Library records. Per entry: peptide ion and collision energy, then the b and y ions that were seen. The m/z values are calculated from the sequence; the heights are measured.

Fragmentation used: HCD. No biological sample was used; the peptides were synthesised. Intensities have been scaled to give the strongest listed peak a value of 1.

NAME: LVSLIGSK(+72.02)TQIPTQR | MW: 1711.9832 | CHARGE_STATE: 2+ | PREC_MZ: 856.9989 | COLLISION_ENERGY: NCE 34
m/e,abundance,annotation
175.119,0.192,y1+
213.160,0.221,b2+
300.192,0.253,b3+
303.178,0.021,y2+
404.225,0.025,y3+
413.276,0.070,b4+
422.238,0.014,y7++
501.278,0.862,y4+
526.360,0.012,b5+
614.362,0.124,y5+
742.421,0.104,y6+
800.457,0.020,y14++
843.468,0.253,y7+
1043.584,0.116,y8+
1130.616,0.162,y9+
1187.638,1.000,y10+
1300.722,0.284,y11+
1413.806,0.028,y12+
1500.838,0.114,y13+
//

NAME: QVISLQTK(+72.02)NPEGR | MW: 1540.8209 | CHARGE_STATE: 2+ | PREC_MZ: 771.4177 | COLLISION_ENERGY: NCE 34
m/e,abundance,annotation
175.119,0.314,y1+
228.134,0.305,b2+
232.140,0.141,y2+
341.218,0.082,b3+
361.183,0.017,y3+
428.250,0.039,b4+
458.236,0.250,y4+
572.279,0.176,y5+
707.388,0.093,y12++
772.395,1.000,y6+
873.442,0.348,y7+
1001.501,0.389,y8+
1114.585,0.148,y9+
1201.617,0.565,y10+
1314.701,0.403,y11+
//

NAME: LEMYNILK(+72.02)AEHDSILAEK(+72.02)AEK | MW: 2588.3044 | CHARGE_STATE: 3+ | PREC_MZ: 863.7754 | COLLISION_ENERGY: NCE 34
m/e,abundance,annotation
147.113,0.188,y1+
243.134,1.000,b2+
276.155,0.099,y2+
347.193,0.168,y3+
374.174,0.158,b3+
547.309,0.188,y4+
651.281,0.050,b5+
656.841,0.097,y11++
676.351,0.114,y5+
747.388,0.228,y6+
756.881,0.091,y13++
764.365,0.043,b6+
856.939,0.244,y14++
860.472,0.289,y7+
913.481,0.281,y15++
970.023,0.087,y16++
973.556,0.045,y8+
1027.044,0.140,y17++
1060.589,0.139,y9+
1108.576,0.125,y18++
1174.096,0.084,y19++
1175.615,0.261,y10+
1238.617,0.051,y20++
1312.674,0.180,y11+
1441.717,0.141,y12+
1512.754,0.221,y13+
1712.870,0.093,y14+
1825.954,0.032,y15+
//

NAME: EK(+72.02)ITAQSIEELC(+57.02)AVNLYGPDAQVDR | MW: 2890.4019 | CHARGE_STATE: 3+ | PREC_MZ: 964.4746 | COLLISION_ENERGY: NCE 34
m/e,abundance,annotation
175.119,0.664,y1+
290.146,0.097,y2+
330.166,0.398,b2+
389.214,0.055,y3+
443.250,0.158,b3+
472.258,0.061,b8++
517.273,0.075,y4+
536.780,0.163,b9++
588.310,0.604,y5+
601.301,0.093,b10++
703.337,0.067,y6+
743.393,0.106,b6+
800.390,0.491,y7+
830.425,0.113,b7+
857.411,1.000,y8+
1020.474,0.978,y9+
1072.552,0.064,b9+
1133.559,0.267,y10+
1201.595,0.094,b10+
1247.601,0.485,y11+
1314.679,0.066,b11+
1346.670,0.065,y12+
1417.707,0.091,y13+
1474.709,0.091,b12+
//

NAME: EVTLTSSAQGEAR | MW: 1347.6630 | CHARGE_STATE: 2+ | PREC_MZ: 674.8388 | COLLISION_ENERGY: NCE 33
m/e,abundance,annotation
175.119,0.265,y1+
229.118,0.139,b2+
246.156,0.107,y2+
330.166,0.254,b3+
432.220,0.083,y4+
443.250,0.107,b4+
544.298,0.016,b5+
560.279,0.097,y5+
631.316,0.521,y6+
718.348,0.284,y7+
805.380,0.655,y8+
906.428,1.000,y9+
1019.512,0.272,y10+
1103.521,0.017,b11+
1120.559,0.348,y11+
//

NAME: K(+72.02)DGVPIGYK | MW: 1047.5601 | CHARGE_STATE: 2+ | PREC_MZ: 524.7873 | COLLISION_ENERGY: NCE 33
m/e,abundance,annotation
147.113,0.345,y1+
310.176,0.088,y2+
316.150,0.279,b2+
367.198,0.370,y3+
370.203,0.010,b7++
373.172,0.330,b3+
472.240,0.094,b4+
480.282,0.061,y4+
577.334,1.000,y5+
676.403,0.042,y6+
733.424,0.388,y7+
739.398,0.022,b7+
848.451,0.434,y8+
//

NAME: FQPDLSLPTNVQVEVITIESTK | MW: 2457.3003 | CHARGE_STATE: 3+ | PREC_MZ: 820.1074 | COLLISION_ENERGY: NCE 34
m/e,abundance,annotation
147.113,1.000,y1+
276.134,0.672,b2+
335.193,0.229,y3+
373.187,0.075,b3+
464.235,0.251,y4+
577.319,0.185,y5+
601.298,0.236,b5+
678.367,0.443,y6+
791.451,0.394,y7+
801.414,0.179,b7+
890.519,0.239,y8+
1019.562,0.701,y9+
1118.630,0.908,y10+
1246.689,0.362,y11+
1459.800,0.089,y13+
1657.901,0.145,y15+
//

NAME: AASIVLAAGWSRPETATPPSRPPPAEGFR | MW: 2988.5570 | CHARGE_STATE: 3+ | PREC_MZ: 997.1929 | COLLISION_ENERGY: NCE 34
m/e,abundance,annotation
143.081,0.120,b2+
175.119,0.811,y1+
230.114,0.236,b3+
343.198,0.412,b4+
379.209,0.594,y3+
442.266,0.417,b5+
654.346,0.458,y12++
790.913,0.335,y15++
791.423,0.545,b16++
870.447,1.000,y8+
903.960,0.459,y17++
982.515,0.941,b20++
1060.566,0.372,b21++
1182.596,0.269,y22++
1306.185,0.532,b26++
1334.696,0.224,b27++
//

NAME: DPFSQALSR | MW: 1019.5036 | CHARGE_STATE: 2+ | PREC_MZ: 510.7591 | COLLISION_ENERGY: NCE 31
m/e,abundance,annotation
175.119,0.340,y1+
213.087,0.317,b2+
262.151,0.213,y2+
360.155,0.251,b3+
404.719,0.006,y7++
446.272,0.274,y4+
447.187,0.062,b4+
453.246,0.184,y8++
574.331,0.306,y5+
575.246,0.012,b5+
646.283,0.017,b6+
661.363,1.000,y6+
759.367,0.018,b7+
808.431,0.458,y7+
846.399,0.012,b8+
//

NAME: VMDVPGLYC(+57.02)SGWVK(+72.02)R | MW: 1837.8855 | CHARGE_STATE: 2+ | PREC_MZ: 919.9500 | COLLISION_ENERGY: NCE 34
m/e,abundance,annotation
175.119,0.168,y1+
231.116,0.245,b2+
346.143,1.000,b3+
375.235,0.070,y2+
445.212,0.033,b4+
474.303,0.059,y3+
660.383,0.039,y4+
717.404,0.100,y5+
804.436,0.223,y6+
804.896,0.053,y13++
1297.636,0.102,y10+
//

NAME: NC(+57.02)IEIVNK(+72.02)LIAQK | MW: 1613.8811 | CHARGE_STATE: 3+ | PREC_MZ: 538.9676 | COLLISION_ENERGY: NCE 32
m/e,abundance,annotation
138.089,0.020,y2++
147.113,0.973,y1+
230.150,0.031,y4++
275.171,0.364,y2+
286.692,0.036,y5++
346.208,1.000,y3+
386.750,0.038,y6++
443.771,0.022,y7++
459.293,0.688,y4+
493.306,0.045,y8++
517.208,0.017,b4+
572.377,0.646,y5+
772.493,0.134,y6+
886.536,0.287,y7+
985.604,0.026,y8+
1227.731,0.012,y10+
//